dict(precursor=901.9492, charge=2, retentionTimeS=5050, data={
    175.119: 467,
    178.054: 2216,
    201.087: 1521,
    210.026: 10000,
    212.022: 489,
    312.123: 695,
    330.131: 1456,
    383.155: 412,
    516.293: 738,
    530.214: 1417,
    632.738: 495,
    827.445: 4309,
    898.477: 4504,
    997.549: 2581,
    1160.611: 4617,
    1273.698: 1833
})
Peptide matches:
1. EAEAEIYVAPVDNVQR, 99%
PTMs: none | Error: -0.4 ppm
Peak labels: {"175.119": "y1+", "201.087": "b2+", "312.123": "b3-H2O+", "330.131": "b3+", "383.155": "b4-H2O+", "516.293": "y4+", "530.214": "b5+", "827.445": "y7+", "898.477": "y8+", "997.549": "y9+", "1160.611": "y10+", "1273.698": "y11+"}

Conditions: Digested with trypsin. Acquisition instrument: Q Exactive.